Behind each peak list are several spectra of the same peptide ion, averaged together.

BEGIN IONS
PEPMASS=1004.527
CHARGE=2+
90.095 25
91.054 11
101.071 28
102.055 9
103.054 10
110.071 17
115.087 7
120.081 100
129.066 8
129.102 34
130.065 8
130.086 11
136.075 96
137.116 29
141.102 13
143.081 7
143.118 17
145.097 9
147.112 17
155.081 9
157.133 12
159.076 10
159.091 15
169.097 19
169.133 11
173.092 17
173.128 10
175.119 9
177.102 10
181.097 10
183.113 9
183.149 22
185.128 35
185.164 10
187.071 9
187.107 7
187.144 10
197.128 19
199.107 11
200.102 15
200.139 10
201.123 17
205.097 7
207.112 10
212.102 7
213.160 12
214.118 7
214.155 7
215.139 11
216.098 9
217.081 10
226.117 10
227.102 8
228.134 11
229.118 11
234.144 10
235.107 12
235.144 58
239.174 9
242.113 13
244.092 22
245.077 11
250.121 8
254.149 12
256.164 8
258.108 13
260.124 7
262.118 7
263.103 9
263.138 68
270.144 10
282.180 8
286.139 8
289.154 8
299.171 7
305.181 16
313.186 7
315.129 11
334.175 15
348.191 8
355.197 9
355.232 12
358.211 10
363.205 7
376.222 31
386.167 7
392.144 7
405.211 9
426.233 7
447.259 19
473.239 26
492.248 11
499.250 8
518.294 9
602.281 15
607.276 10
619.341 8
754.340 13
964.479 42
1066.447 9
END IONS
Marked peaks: [(147.112, "y1"), (250.121, "y2"), (363.205, "y3"), (492.248, "y4"), (607.276, "y5"), (754.340, "y6"), (964.479, "y8"), (263.138, "b2"), (376.222, "b3"), (447.259, "b4"), (129.102, "y1-H2O"), (130.086, "y1-NH3"), (358.211, "b3-H2O"), (235.144, "a2"), (258.108, "AAD internal"), (313.186, "AVAA internal"), (315.129, "ADQ internal"), (355.232, "LAVA internal"), (386.167, "AADQ internal"), (392.144, "FDE internal"), (473.239, "PLFD internal"), (602.281, "PLFDE internal"), (101.071, "Imm-Q"), (102.055, "Imm-E"), (120.081, "Imm-F"), (136.075, "Imm-Y")]
Peptide matches:
1. YVLAVAADQLPLFDELCK (confidence 99%)
Mods: none | Protein match: Phosphoribosylformylglycinamidine synthase (purL, P15254) | Residues the ladder does not order: Y1-V2, V5-L10, P11-L12

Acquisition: Sample organism: Escherichia coli. MS/MS fragmentation: HCD.